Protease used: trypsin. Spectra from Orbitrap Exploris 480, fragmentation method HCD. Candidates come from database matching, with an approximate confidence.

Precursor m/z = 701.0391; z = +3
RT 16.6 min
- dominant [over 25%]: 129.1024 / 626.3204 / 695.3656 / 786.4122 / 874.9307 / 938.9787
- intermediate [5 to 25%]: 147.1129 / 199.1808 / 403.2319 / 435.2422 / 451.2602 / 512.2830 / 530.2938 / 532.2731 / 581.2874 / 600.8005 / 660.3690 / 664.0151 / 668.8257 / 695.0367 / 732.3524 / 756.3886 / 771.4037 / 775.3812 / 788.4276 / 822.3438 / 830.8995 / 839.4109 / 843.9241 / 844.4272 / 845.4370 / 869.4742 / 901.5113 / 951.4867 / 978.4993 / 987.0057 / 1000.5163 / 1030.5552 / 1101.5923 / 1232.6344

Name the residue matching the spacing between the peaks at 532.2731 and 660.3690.
The spacing of 128.0959 matches lysine (K), whose residue mass is 128.0950.

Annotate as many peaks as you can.
147.11 y1; 403.23 y3; 532.27 y4; 660.37 y5; 788.43 y6; 901.51 y7; 451.26 y7(2+); 1030.56 y8; 1101.59 y9; 1232.63 y10; 786.41 y13(2+); 843.92 y14(2+); 951.49 y16(2+); 987.01 y17(2+); 530.29 b5; 756.39 b7; 869.47 b8; 435.24 b8(2+); 1000.52 b9; 600.80 b11(2+); 129.10 y1-H2O; 771.40 y6-NH3; 978.50 y17-NH3(2+); 512.28 b5-H2O; 695.04 precursor-H2O(3+); 695.37 precursor-NH3(3+); 844.43 y14(2+)+i

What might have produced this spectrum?
KASKDPELMAELQKEQQK, probability 99%